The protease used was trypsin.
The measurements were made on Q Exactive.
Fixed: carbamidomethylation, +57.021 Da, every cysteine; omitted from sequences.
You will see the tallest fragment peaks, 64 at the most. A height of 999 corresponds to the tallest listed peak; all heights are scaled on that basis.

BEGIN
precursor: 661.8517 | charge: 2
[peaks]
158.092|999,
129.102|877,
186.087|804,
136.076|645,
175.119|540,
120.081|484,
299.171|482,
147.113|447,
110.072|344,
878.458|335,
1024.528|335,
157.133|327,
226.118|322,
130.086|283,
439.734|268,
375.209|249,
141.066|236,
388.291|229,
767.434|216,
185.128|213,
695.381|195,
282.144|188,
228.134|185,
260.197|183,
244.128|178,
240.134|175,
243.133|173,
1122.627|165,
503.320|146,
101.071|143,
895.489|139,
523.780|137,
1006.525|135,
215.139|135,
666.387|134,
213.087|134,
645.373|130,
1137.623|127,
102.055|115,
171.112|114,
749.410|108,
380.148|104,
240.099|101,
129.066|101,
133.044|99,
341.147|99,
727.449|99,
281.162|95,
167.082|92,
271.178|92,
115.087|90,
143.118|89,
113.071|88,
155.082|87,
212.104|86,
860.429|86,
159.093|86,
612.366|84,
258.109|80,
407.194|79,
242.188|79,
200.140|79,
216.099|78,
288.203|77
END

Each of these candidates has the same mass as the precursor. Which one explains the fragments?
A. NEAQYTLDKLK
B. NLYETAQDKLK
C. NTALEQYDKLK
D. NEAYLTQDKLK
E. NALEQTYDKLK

Option E: NALEQTYDKLK. b and y ion matches: 4 for A, 5 for B, 6 for C, 4 for D and 11 for E.

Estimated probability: 99%
Peak identities: 101.07: imm. Q, 102.06: imm. E, 129.10: y1-H2O, 130.09: y1-NH3, 136.08: imm. Y, 147.11: y1, 157.13: internal-AL-CO, 158.09: a2, 185.13: internal-AL, 186.09: b2, 215.14: internal-LE-CO, 240.10: internal-EQ-H2O, 242.19: y2-H2O, 243.13: internal-LE, 244.13: internal-DK, 258.11: internal-EQ, 260.20: y2, 271.18: a3, 281.16: b3-H2O, 282.14: b3-NH3, 299.17: b3, 375.21: y6-H2O²⁺, 380.15: internal-TYD, 388.29: y3, 407.19: internal-YDK, 439.73: y7-NH3²⁺, 503.32: y4, 666.39: y5, 749.41: y6-H2O, 767.43: y6, 878.46: y7-NH3, 895.49: y7, 1006.53: y8-H2O, 1024.53: y8, 1137.62: y9